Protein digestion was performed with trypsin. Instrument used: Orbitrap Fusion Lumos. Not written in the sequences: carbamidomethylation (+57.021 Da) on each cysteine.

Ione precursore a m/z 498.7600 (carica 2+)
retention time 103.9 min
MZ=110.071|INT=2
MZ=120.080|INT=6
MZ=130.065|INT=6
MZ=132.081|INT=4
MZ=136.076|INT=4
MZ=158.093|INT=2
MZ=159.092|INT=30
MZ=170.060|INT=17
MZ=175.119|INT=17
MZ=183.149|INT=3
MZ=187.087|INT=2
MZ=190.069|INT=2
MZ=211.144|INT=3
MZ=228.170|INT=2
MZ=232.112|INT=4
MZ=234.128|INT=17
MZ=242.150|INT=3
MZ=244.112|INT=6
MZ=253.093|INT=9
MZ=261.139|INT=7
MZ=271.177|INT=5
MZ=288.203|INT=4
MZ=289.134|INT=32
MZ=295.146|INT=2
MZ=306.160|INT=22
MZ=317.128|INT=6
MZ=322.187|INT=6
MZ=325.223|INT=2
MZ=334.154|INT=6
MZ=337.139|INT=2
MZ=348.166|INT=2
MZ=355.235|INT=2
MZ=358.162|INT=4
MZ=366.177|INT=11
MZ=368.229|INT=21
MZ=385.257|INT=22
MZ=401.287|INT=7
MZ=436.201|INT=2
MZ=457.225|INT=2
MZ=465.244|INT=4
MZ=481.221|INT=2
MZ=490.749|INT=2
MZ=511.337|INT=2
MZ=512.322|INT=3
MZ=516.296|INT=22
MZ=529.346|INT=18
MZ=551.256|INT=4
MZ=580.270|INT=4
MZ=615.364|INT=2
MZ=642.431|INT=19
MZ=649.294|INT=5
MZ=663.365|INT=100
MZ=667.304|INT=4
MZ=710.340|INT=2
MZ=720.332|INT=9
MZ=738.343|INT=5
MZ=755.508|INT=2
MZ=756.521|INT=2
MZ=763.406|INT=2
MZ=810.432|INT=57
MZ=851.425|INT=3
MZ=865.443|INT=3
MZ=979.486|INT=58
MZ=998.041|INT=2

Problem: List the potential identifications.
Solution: WFFMPLR [99%]

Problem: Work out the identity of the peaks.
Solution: y1 +R 175.12; y2 +L 288.20; y3 +P 385.26; y4 +M 516.30; y5 +F 663.37; y6 +F 810.43; b2 +WF 334.15; b3 +F 481.22; y1-NH3 158.09; y2-NH3 271.18; y3-NH3 368.23; a2 306.16; int(PL-CO) 183.15; int(PL) 211.14; int(FF) 295.15; imm F 120.08; imm W 159.09
Probably co-isolated: DHLVDSAILQILR (3+), giving b2 253.09; b3 366.18; y3 401.29; b4 465.24; y4 529.35; b5 580.27; y5 642.43; b6 667.30; b7 738.34; b8 851.43